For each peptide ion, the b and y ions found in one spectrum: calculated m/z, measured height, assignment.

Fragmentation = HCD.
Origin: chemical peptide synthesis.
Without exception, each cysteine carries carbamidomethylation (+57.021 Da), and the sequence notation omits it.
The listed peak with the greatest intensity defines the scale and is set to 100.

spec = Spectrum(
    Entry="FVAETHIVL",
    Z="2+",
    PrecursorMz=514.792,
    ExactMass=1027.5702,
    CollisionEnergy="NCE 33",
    ions=[(132.102, 29, "y1"), (231.170, 17, "y2"), (247.144, 100, "b2"), (318.181, 8, "b3"), (343.169, 14, "b6^2"), (447.224, 5, "b4"), (481.313, 18, "y4"), (582.361, 21, "y5"), (685.330, 30, "b6"), (711.404, 12, "y6"), (782.441, 96, "y7"), (798.414, 19, "b7"), (881.509, 15, "y8"), (897.483, 9, "b8")]
)

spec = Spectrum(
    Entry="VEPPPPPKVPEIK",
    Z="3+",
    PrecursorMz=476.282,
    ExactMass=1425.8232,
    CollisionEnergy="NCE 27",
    ions=[(147.113, 4, "y1"), (229.118, 31, "b2"), (243.650, 2, "y4^2"), (260.197, 14, "y2"), (293.184, 2, "y5^2"), (326.171, 1, "b3"), (405.758, 2, "y7^2"), (421.742, 1, "b8^2"), (423.224, 1, "b4"), (454.284, 10, "y8^2"), (471.276, 1, "b9^2"), (486.292, 13, "y4"), (502.811, 42, "y9^2"), (520.277, 1, "b5"), (551.337, 47, "y10^2"), (585.361, 3, "y5"), (599.863, 100, "y11^2"), (664.385, 1, "y12^2"), (713.456, 2, "y6"), (810.508, 4, "y7"), (842.477, 2, "b8"), (907.561, 5, "y8"), (941.545, 1, "b9"), (1004.614, 15, "y9"), (1101.667, 2, "y10")]
)

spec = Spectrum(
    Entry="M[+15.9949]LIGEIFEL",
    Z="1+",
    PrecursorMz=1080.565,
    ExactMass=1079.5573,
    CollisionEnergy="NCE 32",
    ions=[(261.127, 69, "b2"), (374.211, 100, "b3"), (431.232, 11, "b4"), (560.275, 44, "b5"), (673.359, 7, "b6"), (820.427, 2, "b7"), (820.445, 2, "y7"), (949.470, 1, "b8")]
)

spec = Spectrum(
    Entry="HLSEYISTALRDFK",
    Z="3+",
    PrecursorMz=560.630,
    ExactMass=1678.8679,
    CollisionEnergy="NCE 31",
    ions=[(147.113, 39, "y1"), (251.150, 81, "b2"), (294.181, 100, "y2"), (338.182, 5, "b3"), (375.219, 3, "y6^2"), (409.208, 3, "y3"), (415.706, 4, "b7^2"), (425.743, 12, "y7^2"), (466.230, 2, "b8^2"), (467.225, 27, "b4"), (469.259, 18, "y8^2"), (525.801, 6, "y9^2"), (565.309, 8, "y4"), (607.332, 8, "y10^2"), (630.288, 71, "b5"), (636.341, 5, "b11^2"), (678.393, 16, "y5"), (693.854, 87, "b12^2"), (715.370, 59, "y12^2"), (743.372, 18, "b6"), (749.430, 25, "y6"), (767.388, 8, "b13^2"), (771.912, 23, "y13^2"), (830.404, 4, "b7"), (850.478, 23, "y7"), (937.510, 66, "y8"), (1050.594, 9, "y9"), (1213.658, 3, "y10")]
)

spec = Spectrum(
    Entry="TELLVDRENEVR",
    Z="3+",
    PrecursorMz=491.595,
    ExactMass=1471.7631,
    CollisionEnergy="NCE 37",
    ions=[(175.119, 27, "y1"), (231.098, 56, "b2"), (274.187, 54, "y2"), (344.182, 6, "b3"), (401.712, 34, "y6^2"), (403.230, 2, "y3"), (457.266, 1, "b4"), (459.225, 12, "y7^2"), (508.760, 38, "y8^2"), (517.273, 7, "y4"), (565.302, 59, "y9^2"), (621.844, 100, "y10^2"), (646.315, 7, "y5"), (686.365, 16, "y11^2"), (917.444, 1, "y7"), (1016.512, 1, "y8"), (1070.548, 2, "b9")]
)

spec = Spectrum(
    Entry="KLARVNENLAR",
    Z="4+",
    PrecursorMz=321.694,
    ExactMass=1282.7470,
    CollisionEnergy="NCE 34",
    ions=[(175.119, 63, "y1"), (180.124, 3, "y3^2"), (228.150, 2, "b6^3"), (235.166, 3, "b4^2"), (242.186, 2, "b2"), (246.156, 100, "y2"), (284.700, 2, "b5^2"), (341.722, 9, "b6^2"), (359.240, 14, "y3"), (406.243, 5, "b7^2"), (463.264, 3, "b8^2"), (469.325, 2, "b4"), (473.283, 2, "y4"), (568.393, 1, "b5"), (682.436, 3, "b6"), (811.478, 3, "b7")]
)

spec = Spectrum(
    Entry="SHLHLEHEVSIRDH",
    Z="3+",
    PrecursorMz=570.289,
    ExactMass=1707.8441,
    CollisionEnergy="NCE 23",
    ions=[(156.077, 19, "y1"), (225.098, 60, "b2"), (338.182, 25, "b3"), (427.717, 31, "b7^2"), (492.238, 73, "b8^2"), (541.773, 48, "b9^2"), (561.270, 59, "y9^2"), (585.289, 11, "b10^2"), (617.812, 19, "y10^2"), (627.321, 33, "y5"), (686.342, 62, "y11^2"), (717.368, 12, "b6"), (726.389, 21, "y6"), (742.884, 100, "y12^2"), (777.395, 35, "b13^2"), (855.432, 21, "y7")]
)

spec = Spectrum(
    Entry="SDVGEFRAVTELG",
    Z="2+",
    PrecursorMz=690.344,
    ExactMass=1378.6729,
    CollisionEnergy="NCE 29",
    ions=[(189.123, 39, "y2"), (203.066, 20, "b2"), (302.135, 12, "b3"), (318.166, 3, "y3"), (359.156, 5, "b4"), (419.214, 5, "y4"), (431.706, 3, "b8^2"), (481.241, 6, "b9^2"), (488.199, 6, "b5"), (531.764, 7, "b10^2"), (589.314, 2, "y11^2"), (589.319, 2, "y6"), (596.286, 12, "b11^2"), (652.828, 3, "b12^2"), (745.420, 5, "y7"), (791.368, 7, "b7"), (862.405, 13, "b8"), (892.489, 17, "y8"), (961.474, 35, "b9"), (1021.531, 7, "y9"), (1062.521, 22, "b10"), (1078.553, 38, "y10"), (1177.621, 5, "y11"), (1191.564, 100, "b11")]
)

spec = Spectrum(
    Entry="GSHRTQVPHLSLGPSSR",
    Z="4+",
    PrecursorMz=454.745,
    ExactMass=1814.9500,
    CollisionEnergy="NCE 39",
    ions=[(145.061, 14, "b2"), (175.119, 97, "y1"), (223.622, 29, "y4^2"), (262.151, 12, "y2"), (282.120, 7, "b3"), (334.167, 48, "b6^2"), (334.174, 48, "b9^3"), (349.183, 68, "y3"), (352.190, 9, "y7^2"), (383.701, 44, "b7^2"), (400.879, 12, "b11^3"), (432.228, 39, "b8^2"), (446.236, 68, "y4"), (500.757, 55, "b9^2"), (503.257, 100, "y5"), (557.299, 16, "b10^2"), (600.815, 10, "b11^2"), (616.341, 35, "y6"), (667.327, 23, "b6"), (703.373, 47, "y7"), (766.395, 66, "b7")]
)

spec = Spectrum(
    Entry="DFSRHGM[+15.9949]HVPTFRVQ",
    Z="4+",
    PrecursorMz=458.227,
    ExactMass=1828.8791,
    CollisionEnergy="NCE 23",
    ions=[(147.076, 15, "y1"), (263.103, 4, "b2"), (322.151, 2, "b5^2"), (328.808, 7, "b8^3"), (361.831, 14, "b9^3"), (374.211, 92, "y6^2"), (394.182, 3, "b10^3"), (402.246, 4, "y3"), (423.745, 4, "y7^2"), (427.865, 10, "b11^3"), (442.224, 16, "y11^3"), (492.709, 100, "b8^2"), (523.269, 14, "y13^3"), (542.243, 56, "b9^2"), (549.314, 22, "y4"), (561.944, 4, "b14^3"), (572.291, 2, "y14^3"), (594.303, 3, "y10^2"), (641.293, 2, "b11^2"), (650.362, 16, "y5"), (747.415, 47, "y6"), (984.410, 2, "b8")]
)

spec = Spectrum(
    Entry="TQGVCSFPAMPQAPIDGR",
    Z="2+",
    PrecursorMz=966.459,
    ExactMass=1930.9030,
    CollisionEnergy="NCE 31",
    ions=[(175.119, 3, "y1"), (230.114, 16, "b2"), (232.140, 26, "y2"), (287.135, 21, "b3"), (347.167, 3, "y3"), (386.203, 7, "b4"), (557.304, 17, "y5"), (576.795, 2, "y11^2"), (628.341, 3, "y6"), (853.453, 65, "y8"), (984.493, 10, "y9"), (1055.530, 7, "y10"), (1152.583, 100, "y11"), (1299.651, 10, "y12"), (1386.683, 10, "y13"), (1546.714, 15, "y14")]
)

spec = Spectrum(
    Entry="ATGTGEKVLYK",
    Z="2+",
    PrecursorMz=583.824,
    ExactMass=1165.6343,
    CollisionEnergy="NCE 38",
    ions=[(147.113, 100, "y1"), (173.092, 45, "b2"), (310.176, 42, "y2"), (423.260, 21, "y3"), (469.271, 18, "y8^2"), (497.782, 29, "y9^2"), (548.306, 37, "y10^2"), (744.389, 17, "b8"), (836.488, 29, "y7"), (857.473, 18, "b9"), (994.557, 50, "y9")]
)

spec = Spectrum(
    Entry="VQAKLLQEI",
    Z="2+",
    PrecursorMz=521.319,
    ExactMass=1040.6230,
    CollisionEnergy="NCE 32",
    ions=[(132.102, 60, "y1"), (228.134, 88, "b2"), (261.145, 13, "y2"), (299.171, 22, "b3"), (327.221, 2, "b6^2"), (389.203, 13, "y3"), (391.250, 5, "b7^2"), (427.266, 8, "b4"), (455.771, 6, "b8^2"), (502.287, 6, "y4"), (540.350, 26, "b5"), (615.371, 4, "y5"), (653.434, 27, "b6"), (743.466, 21, "y6"), (781.493, 29, "b7"), (814.503, 100, "y7"), (910.536, 19, "b8"), (942.562, 14, "y8")]
)